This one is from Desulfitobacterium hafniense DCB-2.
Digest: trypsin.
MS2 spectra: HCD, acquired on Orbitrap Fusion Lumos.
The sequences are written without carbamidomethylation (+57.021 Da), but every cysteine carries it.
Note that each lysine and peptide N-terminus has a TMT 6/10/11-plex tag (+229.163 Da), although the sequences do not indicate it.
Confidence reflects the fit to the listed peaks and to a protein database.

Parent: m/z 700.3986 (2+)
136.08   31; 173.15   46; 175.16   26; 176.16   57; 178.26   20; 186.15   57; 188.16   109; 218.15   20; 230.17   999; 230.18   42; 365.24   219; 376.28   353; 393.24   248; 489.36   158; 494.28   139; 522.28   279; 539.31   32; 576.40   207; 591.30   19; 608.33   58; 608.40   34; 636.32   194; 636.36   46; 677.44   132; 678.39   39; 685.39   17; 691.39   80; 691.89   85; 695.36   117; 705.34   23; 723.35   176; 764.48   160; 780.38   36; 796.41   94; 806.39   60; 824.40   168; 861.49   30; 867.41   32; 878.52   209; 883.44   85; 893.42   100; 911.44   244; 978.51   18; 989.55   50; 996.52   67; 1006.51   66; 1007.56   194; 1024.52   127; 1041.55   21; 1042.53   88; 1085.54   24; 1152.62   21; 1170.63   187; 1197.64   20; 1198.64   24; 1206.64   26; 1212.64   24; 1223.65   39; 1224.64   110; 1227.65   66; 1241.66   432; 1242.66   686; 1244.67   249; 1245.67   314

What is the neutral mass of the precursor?
1398.783 Da. Working: subtract the proton mass 1.00728 from the m/z, then multiply by 2.

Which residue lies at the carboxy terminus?
Lysine, i.e. K.

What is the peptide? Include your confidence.
  YENSTSLK	confident

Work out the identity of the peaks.
376.28 y1; 489.36 y2; 576.40 y3; 677.44 y4; 764.48 y5; 878.52 y6; 1007.56 y7; 393.24 b1; 522.28 b2; 636.32 b3; 723.35 b4; 824.40 b5; 911.44 b6; 1024.52 b7; 861.49 y6-NH3; 989.55 y7-H2O; 705.34 b4-H2O; 806.39 b5-H2O; 893.42 b6-H2O; 1006.51 b7-H2O; 365.24 a1; 494.28 a2; 608.33 a3; 695.36 a4; 796.41 a5; 883.44 a6; 996.52 a7; 691.39 p-H2O^2+; 691.89 p-NH3^2+; 136.08 Imm-Y; 230.17 cleaved tag